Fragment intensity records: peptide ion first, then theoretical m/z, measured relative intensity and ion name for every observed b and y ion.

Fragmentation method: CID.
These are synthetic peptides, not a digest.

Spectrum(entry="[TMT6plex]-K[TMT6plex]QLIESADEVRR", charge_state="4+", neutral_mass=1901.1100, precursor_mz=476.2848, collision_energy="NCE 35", mzs=np.array([175.12,215.65,280.17,294.22,331.22,337.68,358.25,373.20,414.79,416.72,430.29,481.24,535.85,537.78,559.33,576.67,579.37,587.43,594.32,614.89,658.35,672.40,674.36,736.92,786.46,1187.64]), intensities=np.array([111,289,488,44,11,33,100,11,322,189,22,11,211,55,22,244,89,22,44,78,67,999,11,377,44,11]), annotation=["y1","y3(2+)","y4(2+)","b1(2+)","y2","y5(2+)","b2(2+)","y6(2+)","b3(2+)","y7(2+)","y3","y8(2+)","b5(2+)","y9(2+)","y4","b11(3+)","b6(2+)","b1","y10(2+)","b7(2+)","y11(2+)","b8(2+)","y5","b9(2+)","b10(2+)","y10"])

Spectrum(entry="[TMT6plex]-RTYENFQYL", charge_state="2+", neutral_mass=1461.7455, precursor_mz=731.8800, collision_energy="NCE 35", mzs=np.array([295.17,386.27,390.22,447.24,520.77,584.80,650.38,666.33,779.42,893.47,1040.54,1168.59]), intensities=np.array([40,10,30,60,60,999,20,320,60,50,80,160]), annotation=["y2","b1","b4(2+)","b5(2+)","b6(2+)","b7(2+)","b3","b8(2+)","b4","b5","b6","b7"])

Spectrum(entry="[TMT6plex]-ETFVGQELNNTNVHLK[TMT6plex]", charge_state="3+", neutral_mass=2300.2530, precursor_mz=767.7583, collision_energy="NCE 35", mzs=np.array([460.26,489.36,626.42,706.40,725.49,798.44,839.53,847.97,891.48,906.96,921.51,940.58,963.50,972.03,1020.52,1054.62,1133.60,1168.66,1247.65,1281.75,1361.69,1410.79,1462.74,1576.78,1675.85]), intensities=np.array([10,40,999,589,230,90,340,60,240,260,30,150,260,60,390,100,250,100,140,20,70,10,40,40,100]), annotation=["b2","y2","y3","b4","y4","y12(2+)","y5","y13(2+)","b6","b14(2+)","y14(2+)","y6","b15(2+)","y15(2+)","b7","y7","b8","y8","b9","y9","b10","y10","b11","b12","b13"])

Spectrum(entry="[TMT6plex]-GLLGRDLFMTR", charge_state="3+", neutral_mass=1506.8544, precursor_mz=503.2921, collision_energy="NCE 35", mzs=np.array([175.12,276.17,277.64,287.19,334.18,363.74,391.70,400.28,407.21,421.26,469.75,477.80,513.36,551.33,554.28,570.38,611.34,616.85,667.36,782.39,938.49,1101.66]), intensities=np.array([150,70,20,40,20,280,40,250,210,529,90,170,200,509,460,170,20,779,999,260,20,20]), annotation=["y1","y2","y4(2+)","b1","y5(2+)","b5(2+)","y6(2+)","b2","y3","b6(2+)","y7(2+)","b7(2+)","b3","b8(2+)","y4","b4","y10(2+)","b9(2+)","y5","y6","y7","b8"])

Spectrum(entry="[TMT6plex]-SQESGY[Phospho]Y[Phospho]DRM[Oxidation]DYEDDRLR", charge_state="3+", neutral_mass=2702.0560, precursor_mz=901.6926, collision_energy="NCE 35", mzs=np.array([444.30,541.25,559.33,692.82,869.31,871.85,966.46,1072.87,1081.49,1130.39,1319.44]), intensities=np.array([10,10,10,20,999,10,10,40,10,20,10]), annotation=["y3","y8(2+)","y4","y10(2+)","b11(2+)","y12(2+)","y7","b14(2+)","y8","b15(2+)","b8"])